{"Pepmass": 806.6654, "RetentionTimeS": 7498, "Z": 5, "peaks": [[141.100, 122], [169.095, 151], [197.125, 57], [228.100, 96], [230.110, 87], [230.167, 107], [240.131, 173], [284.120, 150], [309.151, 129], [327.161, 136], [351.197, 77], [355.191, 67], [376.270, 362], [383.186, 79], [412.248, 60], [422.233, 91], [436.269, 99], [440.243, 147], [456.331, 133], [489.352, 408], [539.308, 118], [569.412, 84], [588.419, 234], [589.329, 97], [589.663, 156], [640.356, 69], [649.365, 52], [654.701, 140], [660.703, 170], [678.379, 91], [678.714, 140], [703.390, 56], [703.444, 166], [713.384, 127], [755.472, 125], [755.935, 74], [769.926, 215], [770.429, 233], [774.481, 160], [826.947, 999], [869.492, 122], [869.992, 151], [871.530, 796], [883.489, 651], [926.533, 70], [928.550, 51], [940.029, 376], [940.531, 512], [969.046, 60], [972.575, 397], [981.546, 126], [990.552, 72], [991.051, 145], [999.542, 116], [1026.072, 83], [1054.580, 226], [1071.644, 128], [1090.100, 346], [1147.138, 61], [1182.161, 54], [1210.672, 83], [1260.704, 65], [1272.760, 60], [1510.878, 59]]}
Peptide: [TMT6plex]-LLLADEN[Deamidated]GRVGGINLLTAGALAGVPAASLVTPADVIK[TMT6plex] (95%)
Formula: C175[13C]8H312N44[15N]2O54; Error: -9.5 ppm; Explained intensity: 79%; Cleavages seen: 24 of 36; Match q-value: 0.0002; Protein: Electrogenic aspartate/glutamate antiporter SLC25A12, mitochondrial (Slc25a12, Q8BH59); Residues: 507-543; Taxon: Mus musculus; Stretches of unproven order: L1-L2, A4-D5, E6-N7, G8-G12, L21-A22, P25-L29
Peak annotations: 376.270 -> y1 +K[TMT6plex]; 489.352 -> y2 +I; 588.419 -> y3 +V; 703.444 -> y4 +D; 774.481 -> y5 +A; 871.530 -> y6 +P; 436.269 -> y6^2+; 972.575 -> y7 +T; 1071.644 -> y8 +V; 1510.878 -> y13; 456.331 -> b2 +[TMT6plex]-LL; 569.412 -> b3 +L; 755.472 -> b5 +AD; 999.542 -> b7 +EN[Deamidated]; 713.384 -> b12^2+; 769.926 -> b13^2+ +I; 826.947 -> b14^2+ +N; 883.489 -> b15^2+ +L; 940.029 -> b16^2+ +L; 990.552 -> b17^2+ +T; 1026.072 -> b18^2+ +A; 1054.580 -> b19^2+ +G; 1090.100 -> b20^2+ +A; 1182.161 -> b22^2+ +LA; 1210.672 -> b23^2+ +G; 141.100 -> internal-PA-28; 169.095 -> internal-PA; 197.125 -> internal-VP; 230.110 -> internal-TAG; 240.131 -> internal-PAA; 284.120 -> internal-PAD; 327.161 -> internal-PAAS; 383.186 -> internal-PADV; 440.243 -> internal-PAASL; 539.308 -> internal-PAASLV; 230.167 -> intact tag; 770.429 -> b13^2+ isotope; 940.531 -> b16^2+ isotope; 991.051 -> b17^2+ isotope

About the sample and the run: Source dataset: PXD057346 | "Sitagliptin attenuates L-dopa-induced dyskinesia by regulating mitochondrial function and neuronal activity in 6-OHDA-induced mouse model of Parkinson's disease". Sample species: Mus musculus. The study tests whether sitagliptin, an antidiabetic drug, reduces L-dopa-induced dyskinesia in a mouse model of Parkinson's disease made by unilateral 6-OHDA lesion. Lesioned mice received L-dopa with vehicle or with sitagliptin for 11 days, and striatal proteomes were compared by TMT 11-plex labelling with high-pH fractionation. The sample: run type: fraction series; material: striatum; mixed conditions: vehicle + L-dopa and sitagliptin + L-dopa; fraction: fraction 03. Digestion was done with trypsin. For these measurements the instrument was Orbitrap Exploris 240 and fragmentation was done by HCD.